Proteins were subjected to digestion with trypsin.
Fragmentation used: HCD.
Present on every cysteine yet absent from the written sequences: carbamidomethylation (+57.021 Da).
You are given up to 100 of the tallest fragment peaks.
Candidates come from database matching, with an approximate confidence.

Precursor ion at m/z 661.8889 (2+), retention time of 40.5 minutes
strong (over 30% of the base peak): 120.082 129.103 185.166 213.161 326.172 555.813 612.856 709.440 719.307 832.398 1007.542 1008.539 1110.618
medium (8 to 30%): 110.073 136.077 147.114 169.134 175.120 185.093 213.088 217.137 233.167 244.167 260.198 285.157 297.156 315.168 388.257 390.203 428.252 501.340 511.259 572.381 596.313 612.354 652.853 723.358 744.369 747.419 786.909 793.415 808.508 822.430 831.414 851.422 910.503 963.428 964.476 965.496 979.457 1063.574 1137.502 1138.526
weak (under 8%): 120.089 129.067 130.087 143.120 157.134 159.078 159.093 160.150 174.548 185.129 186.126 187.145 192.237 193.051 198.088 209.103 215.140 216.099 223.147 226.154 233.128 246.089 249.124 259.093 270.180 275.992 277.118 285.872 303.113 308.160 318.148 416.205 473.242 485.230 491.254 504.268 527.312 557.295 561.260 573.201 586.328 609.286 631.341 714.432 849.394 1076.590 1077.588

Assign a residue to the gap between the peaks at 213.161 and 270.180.
Observed difference: 57.019. Matching residue: glycine (G). Residue mass: 57.021.

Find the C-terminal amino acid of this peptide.
It is lysine (K).

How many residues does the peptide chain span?
The peptide is 12 residues long.

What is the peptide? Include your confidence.
VLGNMVHAIQIK
Confidence: secure
Not ruled out: none in contention

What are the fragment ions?
mz,ion
147.114,y1+ +K
260.198,y2+ +I
388.257,y3+ +Q
501.340,y4+ +I
572.381,y5+ +A
709.440,y6+ +H
808.508,y7+ +V
1110.618,y10+ +GNM
555.813,y10++
612.354,y11++ +L
213.161,b2+ +VL
270.180,b3+ +G
822.430,b8+
1063.574,b10+ +IQ
129.103,y1-H2O+
130.087,y1-NH3+
185.166,a2+
285.157,LGN internal
303.113,GNM internal
110.073,immonium H
612.856,y11++ isotope